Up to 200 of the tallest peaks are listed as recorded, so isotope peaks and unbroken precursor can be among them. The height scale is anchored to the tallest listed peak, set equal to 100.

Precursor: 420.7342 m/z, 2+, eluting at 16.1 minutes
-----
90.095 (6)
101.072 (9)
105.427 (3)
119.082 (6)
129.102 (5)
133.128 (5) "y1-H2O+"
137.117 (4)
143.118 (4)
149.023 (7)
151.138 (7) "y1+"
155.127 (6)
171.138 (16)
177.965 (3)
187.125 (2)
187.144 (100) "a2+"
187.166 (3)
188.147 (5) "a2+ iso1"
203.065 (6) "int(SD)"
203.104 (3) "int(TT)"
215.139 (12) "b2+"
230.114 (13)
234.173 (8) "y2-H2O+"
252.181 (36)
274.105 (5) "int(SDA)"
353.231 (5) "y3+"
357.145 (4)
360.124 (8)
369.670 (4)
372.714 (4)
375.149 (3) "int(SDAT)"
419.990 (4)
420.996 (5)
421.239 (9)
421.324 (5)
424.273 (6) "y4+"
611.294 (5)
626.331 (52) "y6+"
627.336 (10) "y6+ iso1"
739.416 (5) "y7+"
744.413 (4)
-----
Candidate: TLSDATTK(+4.03)
How sure: 99%
Mods: a SILAC label on K8; Formula: C34H57[2H]4N9O15; Theoretical neutral mass: 839.4538 Da; Precursor mass error: +0.0 ppm; Intensity explained: 57%; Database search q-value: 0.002; From protein: CYFIP-related Rac1 interactor B (CYRIB, Q9NUQ9); Organism: Homo sapiens; Order not shown by the fragments: S3-D4

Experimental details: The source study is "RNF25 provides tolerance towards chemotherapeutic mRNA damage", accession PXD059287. Organism of origin: Homo sapiens. Sample details: strain: HAP1; material: cells; dose: 5 µM; time: 4 hours; extract: diGly (ubiquitin remnant) peptide enrichment. Protein cleavage by trypsin. Instrument: Q Exactive Plus, HCD.